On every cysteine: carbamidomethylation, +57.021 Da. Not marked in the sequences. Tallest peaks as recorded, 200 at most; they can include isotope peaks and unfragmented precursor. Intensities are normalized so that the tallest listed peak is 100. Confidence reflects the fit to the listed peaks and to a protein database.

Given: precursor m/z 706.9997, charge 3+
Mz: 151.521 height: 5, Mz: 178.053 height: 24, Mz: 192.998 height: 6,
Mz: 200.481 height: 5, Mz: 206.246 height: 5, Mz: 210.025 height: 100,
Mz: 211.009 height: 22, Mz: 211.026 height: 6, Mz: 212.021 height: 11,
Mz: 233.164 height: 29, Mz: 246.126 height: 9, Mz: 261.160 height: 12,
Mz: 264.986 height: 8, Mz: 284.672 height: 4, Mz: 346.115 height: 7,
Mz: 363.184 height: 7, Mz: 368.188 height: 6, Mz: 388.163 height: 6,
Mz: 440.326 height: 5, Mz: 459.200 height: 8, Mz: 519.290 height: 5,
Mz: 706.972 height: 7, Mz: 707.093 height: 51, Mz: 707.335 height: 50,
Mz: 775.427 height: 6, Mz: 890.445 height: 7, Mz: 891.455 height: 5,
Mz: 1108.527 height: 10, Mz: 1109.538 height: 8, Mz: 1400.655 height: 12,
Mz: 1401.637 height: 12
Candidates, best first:
* FLANCIYESMDANVKSEK - 90%
Chemical formula: C91H143N23O31S2
Calculated monoisotopic mass: 2117.9762 Da
Error: +0.5 ppm
Bonds covered: 6 of 17
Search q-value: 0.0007
Protein match: Putative mitochondrial RNA binding complex 1 subunit (C3747_81g28, A0A2V2WKQ8)
Matched peaks: 363.184: y3 +SEK, 775.427: y7, 890.445: y8 +D, 1108.527: y10 +SM, 1400.655: y12 +YE, 261.160: b2 +FL, 233.164: a2, 346.115: int ANC, 388.163: int NCI, 459.200: int LANC, 891.455: y8 iso1, 1109.538: y10 iso1

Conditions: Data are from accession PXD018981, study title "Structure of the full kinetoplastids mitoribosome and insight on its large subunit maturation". Organisms in this study: Leishmania tarentolae and Trypanosoma cruzi cruzi. The digesting enzyme was trypsin. Tandem mass spectra were obtained on Q Exactive.